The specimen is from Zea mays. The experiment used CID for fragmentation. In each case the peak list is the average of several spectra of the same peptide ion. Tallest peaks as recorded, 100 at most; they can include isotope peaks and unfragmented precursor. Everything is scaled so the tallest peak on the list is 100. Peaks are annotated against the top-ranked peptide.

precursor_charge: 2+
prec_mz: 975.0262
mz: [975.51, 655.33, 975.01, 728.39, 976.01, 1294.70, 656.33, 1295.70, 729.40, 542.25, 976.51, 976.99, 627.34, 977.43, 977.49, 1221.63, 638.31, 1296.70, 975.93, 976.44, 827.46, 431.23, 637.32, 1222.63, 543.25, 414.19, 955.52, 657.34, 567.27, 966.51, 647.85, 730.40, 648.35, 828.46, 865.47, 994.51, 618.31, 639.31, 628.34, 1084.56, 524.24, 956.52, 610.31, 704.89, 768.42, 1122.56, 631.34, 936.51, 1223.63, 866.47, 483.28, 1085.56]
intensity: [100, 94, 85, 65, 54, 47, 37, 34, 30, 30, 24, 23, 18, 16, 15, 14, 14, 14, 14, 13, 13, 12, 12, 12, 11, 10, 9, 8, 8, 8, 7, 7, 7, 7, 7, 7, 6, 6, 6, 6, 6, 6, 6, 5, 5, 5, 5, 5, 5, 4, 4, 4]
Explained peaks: 414.19 b(5); 431.23 y(3); 524.24 b(6)-H2O; 542.25 b(6); 543.25 b(6)+i; 627.34 a(7); 628.34 a(7)+i; 631.34 y(5); 637.32 b(7)-H2O; 638.31 b(7)-NH3; 639.31 b(7)-NH3+i; 647.85 y(11)^2; 648.35 y(11)^2+i; 655.33 b(7); 656.33 b(7)+i; 657.34 b(7)+2i; 728.39 y(6); 729.40 y(6)+i; 730.40 y(6)+2i; 768.42 y(13)^2; 827.46 y(7); 828.46 y(7)+i; 865.47 b(9); 866.47 b(9)+i; 955.52 y(8); 956.52 y(8)+i; 966.51 prec-NH3^2; 975.01 prec^2; 975.51 prec^2+i; 976.01 prec^2+2i; 976.51 prec^2+3i; 994.51 b(10); 1084.56 y(9); 1085.56 y(9)+i; 1122.56 b(11); 1221.63 b(12); 1222.63 b(12)+i; 1223.63 b(12)+2i; 1294.70 y(11); 1295.70 y(11)+i; 1296.70 y(11)+2i
Proposed sequence: GDLGAQIPLEQVPSIQQR - 0.99
Modified residues: none
Share of listed intensity explained: 88%
Cleavages seen: 9 of 17